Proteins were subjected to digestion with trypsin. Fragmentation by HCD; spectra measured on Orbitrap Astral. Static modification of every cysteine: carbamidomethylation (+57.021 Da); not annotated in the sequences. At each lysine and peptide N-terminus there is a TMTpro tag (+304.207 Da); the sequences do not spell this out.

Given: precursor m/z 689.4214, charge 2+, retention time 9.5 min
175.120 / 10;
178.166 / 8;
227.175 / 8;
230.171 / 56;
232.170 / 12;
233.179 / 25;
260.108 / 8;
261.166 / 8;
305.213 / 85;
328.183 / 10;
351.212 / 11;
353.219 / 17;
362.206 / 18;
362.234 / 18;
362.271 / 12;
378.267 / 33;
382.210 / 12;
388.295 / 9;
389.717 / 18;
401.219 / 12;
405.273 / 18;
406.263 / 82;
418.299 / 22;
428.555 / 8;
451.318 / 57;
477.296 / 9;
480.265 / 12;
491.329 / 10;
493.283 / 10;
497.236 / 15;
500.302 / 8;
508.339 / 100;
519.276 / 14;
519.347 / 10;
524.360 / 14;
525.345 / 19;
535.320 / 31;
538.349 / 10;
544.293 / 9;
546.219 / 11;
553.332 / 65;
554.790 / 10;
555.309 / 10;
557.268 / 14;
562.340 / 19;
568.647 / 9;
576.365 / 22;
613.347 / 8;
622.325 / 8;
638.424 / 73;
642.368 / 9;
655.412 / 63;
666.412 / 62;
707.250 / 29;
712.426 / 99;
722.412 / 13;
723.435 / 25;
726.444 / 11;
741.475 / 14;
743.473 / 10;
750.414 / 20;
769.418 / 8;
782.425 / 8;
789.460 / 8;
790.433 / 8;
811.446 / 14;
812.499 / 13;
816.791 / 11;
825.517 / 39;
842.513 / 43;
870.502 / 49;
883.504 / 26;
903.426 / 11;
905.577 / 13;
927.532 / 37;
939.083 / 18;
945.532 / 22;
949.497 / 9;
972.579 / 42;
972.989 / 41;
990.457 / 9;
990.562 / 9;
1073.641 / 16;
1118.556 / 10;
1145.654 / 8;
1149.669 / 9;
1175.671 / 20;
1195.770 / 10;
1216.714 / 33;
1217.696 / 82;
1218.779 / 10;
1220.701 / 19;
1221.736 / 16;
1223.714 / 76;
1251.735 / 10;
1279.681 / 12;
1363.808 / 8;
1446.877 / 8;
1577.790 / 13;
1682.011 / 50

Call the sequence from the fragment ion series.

The precursor ion (m/z 689.4214, charge 2+) has a neutral mass of 1376.828 Da.

y series, read from the C-terminus, beginning at water plus a proton (19.018):
y1 451.318: +432.300 = K(+304.21)
y2 508.339: +57.021 = G
y3 655.412: +147.073 = F
y4 712.426: +57.014 = G
y5 825.517: +113.091 = L/I
y6 972.579: +147.062 = F
Between the last y ion and the whole peptide (MH+): 405.26 = T with the terminal +304.21

Start at 1.007 (a proton) and follow the b series from the N-terminus:
b1 406.263: +405.256 = T with the terminal +304.21
b2 553.332: +147.069 = F
b3 666.412: +113.080 = L/I
b4 723.435: +57.023 = G
b5 870.502: +147.067 = F
b6 927.532: +57.030 = G
Taking water and the last b ion from MH+ leaves 432.29 = K(+304.21)

The assignment is TFLGFGK, and calculation gives its mass as 1376.831 Da. The mass differences alone cannot distinguish L from I.

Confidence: 0.99
Peak identities:
305.213  intact tag
378.267  a1
406.263  b1
451.318  y1
508.339  y2
525.345  a2
535.320  b2-H2O
553.332  b2
638.424  a3
655.412  y3
666.412  b3
712.426  y4
723.435  b4
825.517  y5
842.513  a5
870.502  b5
927.532  b6
972.579  y6